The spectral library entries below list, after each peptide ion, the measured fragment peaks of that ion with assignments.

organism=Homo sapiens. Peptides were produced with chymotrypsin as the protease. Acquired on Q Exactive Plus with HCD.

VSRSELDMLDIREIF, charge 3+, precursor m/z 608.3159
120.081/100.0 (imm. F)
792.423/83.5 (y6)
787.393/83.4 (b7)
677.396/50.0 (y5)
918.433/48.6 (b8)
772.887/41.2 (b13++)
166.086/38.4 (y1)
873.418/36.4
129.102/30.1
104.053/29.3 (imm. M)
744.375/25.4
829.428/19.3 (b14++)
758.889/19.2
1146.549/19.0 (b10)
459.247/18.3
905.510/18.1 (y7)
972.485/17.5
201.123/16.9 (LD-CO internal)
227.102/16.1
110.071/15.7
102.055/15.0 (imm. E)
172.071/13.6
285.155/13.5
175.119/12.8
815.440/12.7
688.320/12.4
229.118/11.7 (LD internal)
636.249/11.7
298.139/11.2
564.310/10.8 (y4)
302.150/10.7
559.284/10.5 (b5)
394.199/9.6 (b7++)
599.356/9.4
627.343/9.4
884.418/9.1
187.071/8.9
574.269/8.6
790.317/7.8
484.324/7.7
Est. probability: 99%